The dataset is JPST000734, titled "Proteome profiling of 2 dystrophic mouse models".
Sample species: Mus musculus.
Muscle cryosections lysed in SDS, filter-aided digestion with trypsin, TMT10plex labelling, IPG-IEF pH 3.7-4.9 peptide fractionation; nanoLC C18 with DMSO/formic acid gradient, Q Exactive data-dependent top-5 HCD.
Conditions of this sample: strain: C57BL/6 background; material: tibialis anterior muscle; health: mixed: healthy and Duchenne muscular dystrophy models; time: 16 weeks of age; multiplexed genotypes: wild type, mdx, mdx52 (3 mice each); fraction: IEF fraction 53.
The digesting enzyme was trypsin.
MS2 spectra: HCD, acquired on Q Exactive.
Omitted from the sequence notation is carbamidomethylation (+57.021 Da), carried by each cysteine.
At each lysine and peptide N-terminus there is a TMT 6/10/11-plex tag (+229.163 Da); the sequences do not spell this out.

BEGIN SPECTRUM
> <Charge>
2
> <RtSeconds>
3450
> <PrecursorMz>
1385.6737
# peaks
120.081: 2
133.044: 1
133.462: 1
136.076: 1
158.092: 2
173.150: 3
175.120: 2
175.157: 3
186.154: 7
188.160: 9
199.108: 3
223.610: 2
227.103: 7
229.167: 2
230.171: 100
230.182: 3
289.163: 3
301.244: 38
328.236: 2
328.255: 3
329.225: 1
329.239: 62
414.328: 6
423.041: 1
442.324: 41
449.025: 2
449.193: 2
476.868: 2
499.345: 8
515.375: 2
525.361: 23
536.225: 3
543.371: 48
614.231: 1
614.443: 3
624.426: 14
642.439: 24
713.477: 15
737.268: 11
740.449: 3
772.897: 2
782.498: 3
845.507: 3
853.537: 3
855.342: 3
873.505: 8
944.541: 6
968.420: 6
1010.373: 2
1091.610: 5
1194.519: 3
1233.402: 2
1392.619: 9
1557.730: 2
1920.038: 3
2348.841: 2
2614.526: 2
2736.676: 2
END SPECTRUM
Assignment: VLTVACAFTGEPTPEITW[Dioxidation]SCGGR
Estimated probability: 0.90
Next best: nothing close
Modifications: dioxidation on W18
Chemical formula: C117[13C]4H189N30[15N]O39S2
Theoretical neutral mass: 2769.3305 Da
Mass error: +0.8 ppm
Matched intensity: 86%
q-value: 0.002
Source protein: Titin (Ttn, A2ASS6)
Species: Mus musculus
Peak assignments:
120.081: imm. F
133.044: imm. C(cam)
158.092: y1-NH3
175.120: y1
199.108: int(PT)
227.103: int(EP)
230.171: cleaved tag
289.163: y3
301.244: a1
329.239: b1
414.328: a2
442.324: b2
449.193: y4
515.375: a3
525.361: b3-H2O
536.225: y5
543.371: b3
614.443: a4
624.426: b4-H2O
642.439: b4
713.477: b5
737.268: y6-NH3
845.507: a6
855.342: y7
873.505: b6
944.541: b7
968.420: y8
1091.610: b8
1194.519: y10
1392.619: y12